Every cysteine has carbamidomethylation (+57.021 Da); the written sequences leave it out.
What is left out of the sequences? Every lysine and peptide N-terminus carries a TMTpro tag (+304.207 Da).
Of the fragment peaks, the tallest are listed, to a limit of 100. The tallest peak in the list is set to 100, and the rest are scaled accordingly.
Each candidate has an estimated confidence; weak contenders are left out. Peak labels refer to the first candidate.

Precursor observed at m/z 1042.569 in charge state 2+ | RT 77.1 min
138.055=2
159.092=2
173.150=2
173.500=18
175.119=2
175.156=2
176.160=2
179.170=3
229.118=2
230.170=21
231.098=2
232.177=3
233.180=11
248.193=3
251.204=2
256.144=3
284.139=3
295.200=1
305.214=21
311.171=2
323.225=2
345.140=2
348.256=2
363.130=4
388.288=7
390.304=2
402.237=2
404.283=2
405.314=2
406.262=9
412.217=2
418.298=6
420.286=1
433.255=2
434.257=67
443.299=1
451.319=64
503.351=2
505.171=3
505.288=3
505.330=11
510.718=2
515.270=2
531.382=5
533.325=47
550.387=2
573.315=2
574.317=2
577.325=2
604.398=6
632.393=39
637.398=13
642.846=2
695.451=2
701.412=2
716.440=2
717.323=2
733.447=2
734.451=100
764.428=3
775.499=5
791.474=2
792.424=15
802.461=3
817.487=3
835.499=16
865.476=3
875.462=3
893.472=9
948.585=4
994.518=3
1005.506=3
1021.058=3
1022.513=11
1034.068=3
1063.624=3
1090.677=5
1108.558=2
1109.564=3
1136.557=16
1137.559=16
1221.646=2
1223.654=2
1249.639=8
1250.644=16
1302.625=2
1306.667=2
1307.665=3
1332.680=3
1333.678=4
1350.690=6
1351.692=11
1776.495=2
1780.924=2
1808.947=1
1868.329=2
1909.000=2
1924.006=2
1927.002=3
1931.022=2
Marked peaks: Imm-W 159.092; internal TE 231.098; internal PW-28 256.144; internal PW 284.139; cleaved tag 305.214; internal TEN 345.140; a1 406.262; b1 434.257; y1 451.319; internal CTEN 505.171; a2 505.330; b2 533.325; a3 604.398; b3 632.393; y2 637.398; y3-18 716.440; y3 734.451; a4 764.428; b4 792.424; y4-18 817.487; y4 835.499; a5 865.476; b5-18 875.462; b5 893.472; y5 948.585; a6 994.518; b6 1022.513; a7 1108.558; b7 1136.557; b7 iso1 1137.559; a8 1221.646; b8 1249.639; b9-18 1332.680; b9-18 iso1 1333.678; b9 1350.690
Sequences that fit:
1. EVVCTENLTPWK (confidence 0.99)
PTMs: only the fixed ones | Calculated mass: 2083.1269 Da | Share of listed intensity explained: 70% | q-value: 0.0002 | Taxon: Rattus norvegicus | Stretches of unproven order: none

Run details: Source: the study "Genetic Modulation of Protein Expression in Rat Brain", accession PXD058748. The sample was prepared from Rattus norvegicus. Experimental condition: material: whole brain. The peptides result from digestion with trypsin. Peptides were fragmented with HCD and the spectra were recorded on Orbitrap Fusion.